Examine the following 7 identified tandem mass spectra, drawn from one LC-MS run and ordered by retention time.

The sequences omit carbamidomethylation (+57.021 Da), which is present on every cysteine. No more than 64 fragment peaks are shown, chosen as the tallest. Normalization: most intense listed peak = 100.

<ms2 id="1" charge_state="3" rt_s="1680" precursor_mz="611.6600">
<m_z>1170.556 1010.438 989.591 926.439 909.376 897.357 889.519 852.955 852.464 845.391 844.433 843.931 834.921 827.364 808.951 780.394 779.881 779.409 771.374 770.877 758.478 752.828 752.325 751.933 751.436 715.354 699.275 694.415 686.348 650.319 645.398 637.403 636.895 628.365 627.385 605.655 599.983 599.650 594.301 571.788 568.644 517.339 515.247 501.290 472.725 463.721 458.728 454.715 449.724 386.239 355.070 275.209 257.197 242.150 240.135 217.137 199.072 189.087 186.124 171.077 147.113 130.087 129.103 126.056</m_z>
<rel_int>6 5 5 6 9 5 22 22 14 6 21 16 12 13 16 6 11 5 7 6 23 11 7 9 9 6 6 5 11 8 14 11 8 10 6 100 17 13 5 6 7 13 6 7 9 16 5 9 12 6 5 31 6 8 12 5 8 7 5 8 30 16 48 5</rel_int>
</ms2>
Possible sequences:
1. ESDNDRKVMLQLEKK | 99%
Modifications: none
Error: +6.5 ppm
Backbone bonds with an ion: 13 of 14
Protein match: Inositol polyphosphate-5-phosphatase A (INPP5A, Q14642)
Species: Homo sapiens
Residues whose order the peaks leave open: R6-K7
Peaks accounted for: 129.10 (y1-H2O) | 130.09 (y1-NH3) | 147.11 (y1) | 189.09 (a2) | 199.07 (b2-H2O) | 242.15 (internal LQ) | 257.20 (y2-H2O) | 275.21 (y2) | 386.24 (y3-H2O) | 463.72 (b8-H2O^2) | 472.73 (b8^2) | 501.29 (y12^3) | 517.34 (y4) | 568.64 (y14^3) | 605.66 (p-H2O^3) | 627.39 (y5-H2O) | 628.37 (y5-NH3) | 636.90 (y10^2) | 637.40 (y10^2 iso1) | 645.40 (y5) | 694.42 (y11^2) | 699.28 (b6-H2O) | 715.35 (b12^2) | 751.44 (y12^2) | 751.93 (y12^2 iso1) | 758.48 (y6) | 770.88 (b13-H2O^2) | 771.37 (b13-NH3^2) | 779.88 (b13^2) | 808.95 (y13^2) | 827.36 (b7-H2O) | 834.92 (b14-H2O^2) | 843.93 (b14^2) | 844.43 (b14^2 iso1) | 845.39 (b7) | 852.46 (y14^2) | 889.52 (y7) | 926.44 (b8-H2O) | 1170.56 (b10-H2O)

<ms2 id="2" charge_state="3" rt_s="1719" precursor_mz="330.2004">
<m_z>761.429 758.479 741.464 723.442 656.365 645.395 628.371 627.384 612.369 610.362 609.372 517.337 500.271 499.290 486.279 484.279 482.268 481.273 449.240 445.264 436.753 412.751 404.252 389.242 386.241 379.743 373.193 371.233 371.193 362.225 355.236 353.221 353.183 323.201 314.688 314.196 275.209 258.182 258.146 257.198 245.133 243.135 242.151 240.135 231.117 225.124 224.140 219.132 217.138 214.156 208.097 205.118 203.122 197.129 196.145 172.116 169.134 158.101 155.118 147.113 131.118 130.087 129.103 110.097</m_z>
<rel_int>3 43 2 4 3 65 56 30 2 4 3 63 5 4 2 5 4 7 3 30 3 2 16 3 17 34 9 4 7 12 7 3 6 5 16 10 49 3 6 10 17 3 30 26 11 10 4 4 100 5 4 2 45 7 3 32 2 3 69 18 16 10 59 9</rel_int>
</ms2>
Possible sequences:
1. VMLQLEKK | 99%
Modifications: none
Error: +0.7 ppm
Backbone bonds with an ion: 7 of 7
Protein match: Inositol polyphosphate-5-phosphatase A (INPP5A, Q14642)
Species: Homo sapiens
Residues whose order the peaks leave open: none
Peaks accounted for: 129.10 (y1-H2O) | 130.09 (y1-NH3) | 147.11 (y1) | 203.12 (a2) | 214.16 (internal LQ-CO) | 217.14 (internal ML-CO) | 225.12 (internal LE-H2O) | 231.12 (b2) | 240.14 (internal EK-H2O) | 242.15 (internal LQ) | 243.14 (internal LE) | 245.13 (internal ML) | 257.20 (y2-H2O) | 258.15 (internal EK) | 258.18 (y2-NH3) | 275.21 (y2) | 314.20 (y5-H2O^2) | 314.69 (y5-NH3^2) | 323.20 (y5^2) | 353.18 (internal QLE-H2O) | 355.24 (internal LQL) | 371.19 (internal QLE) | 371.23 (y6-NH3^2) | 373.19 (internal MLQ) | 379.74 (y6^2) | 386.24 (y3-H2O) | 404.25 (y3) | 436.75 (y7-NH3^2) | 445.26 (y7^2) | 484.28 (internal LQLE) | 486.28 (internal MLQL) | 499.29 (internal QLEK) | 517.34 (y4) | 627.38 (y5-H2O) | 628.37 (y5-NH3) | 645.40 (y5) | 758.48 (y6)

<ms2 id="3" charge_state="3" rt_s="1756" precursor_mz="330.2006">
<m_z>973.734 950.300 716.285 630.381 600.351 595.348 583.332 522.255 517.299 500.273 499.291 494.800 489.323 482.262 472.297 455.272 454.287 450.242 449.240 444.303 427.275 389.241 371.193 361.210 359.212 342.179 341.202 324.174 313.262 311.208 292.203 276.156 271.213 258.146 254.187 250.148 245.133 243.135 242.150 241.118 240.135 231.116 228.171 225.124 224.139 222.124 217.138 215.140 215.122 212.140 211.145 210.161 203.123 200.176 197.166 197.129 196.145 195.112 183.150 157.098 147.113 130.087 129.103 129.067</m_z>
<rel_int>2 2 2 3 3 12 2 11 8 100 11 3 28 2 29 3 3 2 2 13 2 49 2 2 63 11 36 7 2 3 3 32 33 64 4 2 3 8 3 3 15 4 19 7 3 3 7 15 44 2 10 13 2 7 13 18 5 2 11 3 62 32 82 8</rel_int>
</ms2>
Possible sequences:
1. KVMLQLEK | 99%
Modifications: none
Error: +1.3 ppm
Backbone bonds with an ion: 6 of 7
Protein match: Inositol polyphosphate-5-phosphatase A (INPP5A, Q14642)
Species: Homo sapiens
Residues whose order the peaks leave open: K1-V2
Peaks accounted for: 129.10 (y1-H2O) | 130.09 (y1-NH3) | 147.11 (y1) | 200.18 (a2) | 203.12 (internal VM-CO) | 210.16 (b2-H2O) | 211.15 (b2-NH3) | 215.14 (internal LE-CO) | 217.14 (internal ML-CO) | 225.12 (internal LE-H2O) | 228.17 (b2) | 231.12 (internal VM) | 242.15 (internal LQ) | 243.14 (internal LE) | 245.13 (internal ML) | 250.15 (y4-H2O^2) | 258.15 (y2-H2O) | 276.16 (y2) | 341.20 (b3-H2O) | 359.21 (b3) | 371.19 (internal QLE) | 389.24 (y3) | 444.30 (a4) | 454.29 (b4-H2O) | 455.27 (b4-NH3) | 472.30 (b4) | 494.80 (p^2) | 499.29 (y4-H2O) | 500.27 (y4-NH3) | 517.30 (y4) | 583.33 (b5-NH3) | 600.35 (b5) | 630.38 (y5)

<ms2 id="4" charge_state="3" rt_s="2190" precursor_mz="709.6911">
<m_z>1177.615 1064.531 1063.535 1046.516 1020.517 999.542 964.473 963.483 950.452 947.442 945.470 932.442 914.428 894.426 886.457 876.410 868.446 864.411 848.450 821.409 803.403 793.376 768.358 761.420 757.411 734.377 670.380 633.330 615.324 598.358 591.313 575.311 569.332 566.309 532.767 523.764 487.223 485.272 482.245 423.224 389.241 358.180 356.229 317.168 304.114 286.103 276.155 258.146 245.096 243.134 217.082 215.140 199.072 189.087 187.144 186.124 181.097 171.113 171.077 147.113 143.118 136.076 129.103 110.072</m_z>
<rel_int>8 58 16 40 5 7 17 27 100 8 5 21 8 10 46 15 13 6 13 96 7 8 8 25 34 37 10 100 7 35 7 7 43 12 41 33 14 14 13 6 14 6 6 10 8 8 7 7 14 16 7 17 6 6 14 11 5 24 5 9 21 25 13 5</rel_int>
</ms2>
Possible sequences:
1. VAGKEIYSDTLESTPM[Oxidation]LEK | 99%
Modifications: oxidation on M16
Error: +2.9 ppm
Backbone bonds with an ion: 15 of 18
Protein match: Inositol polyphosphate-5-phosphatase A (INPP5A, Q14642)
Species: Homo sapiens
Residues whose order the peaks leave open: V1-A2, G3-K4, P15-M16
Peaks accounted for: 129.10 (y1-H2O) | 136.08 (Imm-Y) | 143.12 (a2) | 147.11 (y1) | 171.08 (internal ST-H2O) | 171.11 (b2) | 186.12 (internal GK) | 187.14 (internal TL-CO) | 189.09 (internal ST) | 199.07 (internal DT-H2O) | 215.14 (internal TL) | 217.08 (internal DT) | 243.13 (internal EI) | 245.10 (internal PM[Oxidation]) | 258.15 (y2-H2O) | 276.16 (y2) | 286.10 (internal SDT-H2O) | 304.11 (internal SDT) | 317.17 (y5^2) | 356.23 (b4) | 358.18 (internal PM[Oxidation]L) | 389.24 (y3) | 482.25 (b9^2) | 485.27 (b5) | 487.22 (internal PM[Oxidation]LE) | 523.76 (b10-H2O^2) | 532.77 (b10^2) | 569.33 (y5-CH4SO) | 598.36 (b6) | 615.32 (y5-H2O) | 633.33 (y5) | 670.38 (y6-CH4SO) | 734.38 (y6) | 757.41 (y7-CH4SO) | 761.42 (b7) | 803.40 (y7-H2O) | 821.41 (y7) | 848.45 (b8) | 886.46 (y8-CH4SO) | 932.44 (y8-H2O) | 945.47 (b9-H2O) | 950.45 (y8) | 963.48 (b9) | 999.54 (y9-CH4SO) | 1046.52 (b10-H2O) | 1063.54 (y9) | 1064.53 (b10) | 1177.62 (b11)

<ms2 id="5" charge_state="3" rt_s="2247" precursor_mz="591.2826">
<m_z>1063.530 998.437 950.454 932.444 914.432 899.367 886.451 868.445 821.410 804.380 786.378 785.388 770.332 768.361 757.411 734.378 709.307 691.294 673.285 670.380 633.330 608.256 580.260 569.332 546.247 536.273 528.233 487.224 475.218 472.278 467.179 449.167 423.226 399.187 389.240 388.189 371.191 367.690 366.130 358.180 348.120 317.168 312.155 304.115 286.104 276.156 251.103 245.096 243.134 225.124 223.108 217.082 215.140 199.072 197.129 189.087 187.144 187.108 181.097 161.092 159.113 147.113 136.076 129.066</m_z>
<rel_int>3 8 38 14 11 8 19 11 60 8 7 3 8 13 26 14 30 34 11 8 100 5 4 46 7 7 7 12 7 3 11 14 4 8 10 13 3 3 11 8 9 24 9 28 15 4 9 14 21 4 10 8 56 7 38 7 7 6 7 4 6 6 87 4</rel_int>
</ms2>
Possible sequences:
1. EIYSDTLESTPM[Oxidation]LEK | 99%
Modifications: oxidation on M12
Error: +1.5 ppm
Backbone bonds with an ion: 11 of 14
Protein match: Inositol polyphosphate-5-phosphatase A (INPP5A, Q14642)
Species: Homo sapiens
Residues whose order the peaks leave open: E1-I2, Y3-D5
Peaks accounted for: 136.08 (Imm-Y) | 147.11 (y1) | 161.09 (internal ST-CO) | 189.09 (internal ST) | 199.07 (internal DT-H2O) | 215.14 (a2) | 217.08 (internal DT) | 223.11 (internal YS-CO) | 225.12 (b2-H2O) | 243.13 (b2) | 245.10 (internal PM[Oxidation]) | 251.10 (internal YS) | 276.16 (y2) | 286.10 (internal SDT-H2O) | 304.12 (internal SDT) | 317.17 (y5^2) | 348.12 (internal YSD-H2O) | 358.18 (internal PM[Oxidation]L) | 366.13 (internal YSD) | 367.69 (y6^2) | 388.19 (b3-H2O) | 389.24 (y3) | 467.18 (internal YSDT) | 472.28 (y4-CH4SO) | 475.22 (b4-H2O) | 487.22 (internal PM[Oxidation]LE) | 536.27 (y4) | 569.33 (y5-CH4SO) | 580.26 (a5) | 608.26 (b5) | 633.33 (y5) | 670.38 (y6-CH4SO) | 691.29 (b6-H2O) | 709.31 (b6) | 734.38 (y6) | 757.41 (y7-CH4SO) | 804.38 (b7-H2O) | 821.41 (y7) | 886.45 (y8-CH4SO) | 932.44 (y8-H2O) | 950.45 (y8) | 1063.53 (y9)

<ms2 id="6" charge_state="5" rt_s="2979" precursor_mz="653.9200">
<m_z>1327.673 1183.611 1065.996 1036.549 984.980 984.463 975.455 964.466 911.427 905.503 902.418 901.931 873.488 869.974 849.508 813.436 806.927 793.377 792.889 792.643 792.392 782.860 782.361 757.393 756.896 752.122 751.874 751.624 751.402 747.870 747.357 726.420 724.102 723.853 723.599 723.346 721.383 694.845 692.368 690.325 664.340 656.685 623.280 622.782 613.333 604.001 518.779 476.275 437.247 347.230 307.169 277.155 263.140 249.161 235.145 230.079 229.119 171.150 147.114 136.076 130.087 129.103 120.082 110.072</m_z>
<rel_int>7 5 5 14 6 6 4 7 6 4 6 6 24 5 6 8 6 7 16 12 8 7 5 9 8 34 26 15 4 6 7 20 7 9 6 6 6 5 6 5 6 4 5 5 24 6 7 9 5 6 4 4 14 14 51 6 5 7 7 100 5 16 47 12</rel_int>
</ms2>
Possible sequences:
1. VYLDENYKSQEHFTALGSFYFLHESLK | 90%
Modifications: none
Error: -4.0 ppm
Backbone bonds with an ion: 11 of 26
Protein match: Inositol polyphosphate-5-phosphatase A (INPP5A, Q14642)
Species: Homo sapiens
Residues whose order the peaks leave open: V1-Y2, L3-F13, T14-L16, G17-S18, S25-L26
Peaks accounted for: 110.07 (Imm-H) | 120.08 (Imm-F) | 129.10 (y1-H2O) | 130.09 (y1-NH3) | 136.08 (Imm-Y) | 147.11 (y1) | 229.12 (internal LD) | 235.15 (a2) | 249.16 (internal YL-CO) | 263.14 (b2) | 277.16 (internal YL) | 307.17 (y5^2) | 347.23 (y3) | 437.25 (y7^2) | 476.28 (y4) | 518.78 (y8^2) | 613.33 (y5) | 664.34 (y11^2) | 726.42 (y6) | 806.93 (y14^2) | 873.49 (y7) | 1036.55 (y8) | 1183.61 (y9) | 1327.67 (y11)

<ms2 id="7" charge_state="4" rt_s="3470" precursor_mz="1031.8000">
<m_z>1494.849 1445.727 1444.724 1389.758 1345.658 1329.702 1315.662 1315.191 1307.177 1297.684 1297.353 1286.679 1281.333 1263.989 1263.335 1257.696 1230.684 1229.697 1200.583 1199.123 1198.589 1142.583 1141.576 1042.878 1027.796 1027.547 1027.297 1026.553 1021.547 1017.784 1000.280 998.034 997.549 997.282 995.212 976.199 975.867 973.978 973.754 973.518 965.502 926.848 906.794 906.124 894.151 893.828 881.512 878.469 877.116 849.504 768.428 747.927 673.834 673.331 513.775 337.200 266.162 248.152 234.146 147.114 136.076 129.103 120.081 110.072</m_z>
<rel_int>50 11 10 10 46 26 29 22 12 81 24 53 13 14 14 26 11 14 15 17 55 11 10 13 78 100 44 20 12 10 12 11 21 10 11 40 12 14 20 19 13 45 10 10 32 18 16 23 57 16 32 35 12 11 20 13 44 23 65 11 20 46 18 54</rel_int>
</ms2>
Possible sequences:
1. HKALGYVLDRIIDQRFEKVSYFVFGDFNFRLDSK isolated at M+1 | 90%
Modifications: none
Backbone bonds with an ion: 12 of 33
Protein match: Inositol polyphosphate-5-phosphatase A (INPP5A, Q14642)
Species: Homo sapiens
Residues whose order the peaks leave open: L4-D9, R10-D13, Q14-F22, F27-D32
Peaks accounted for: 110.07 (Imm-H) | 120.08 (Imm-F) | 129.10 (y1-H2O) | 136.08 (Imm-Y) | 147.11 (y1) | 234.15 (y2) | 248.15 (b2-H2O) | 266.16 (b2) | 337.20 (b3) | 513.78 (y8^2) | 673.33 (y11^2) | 673.83 (y11^2 iso1) | 747.93 (b13^2) | 877.12 (y21^3) | 893.83 (b22^3) | 926.85 (b23^3) | 975.87 (b24^3) | 976.20 (b24^3 iso1) | 997.28 (y33^4) | 997.55 (b9) | 1027.30 (p-NH3^4) | 1027.55 (p-NH3^4 iso1) | 1027.80 (p-NH3^4 iso2) | 1042.88 (y25^3) | 1141.58 (y9) | 1142.58 (y9 iso1) | 1198.59 (y10) | 1257.70 (b21-H2O^2) | 1286.68 (y32^3) | 1297.35 (b32^3) | 1297.68 (b32^3 iso1) | 1345.66 (y11) | 1389.76 (b23^2) | 1444.72 (y12) | 1445.73 (y12 iso1) | 1494.85 (b13)

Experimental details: The analysed material came from Homo sapiens. Peptides were produced with trypsin as the protease. The peptide ions were fragmented by HCD.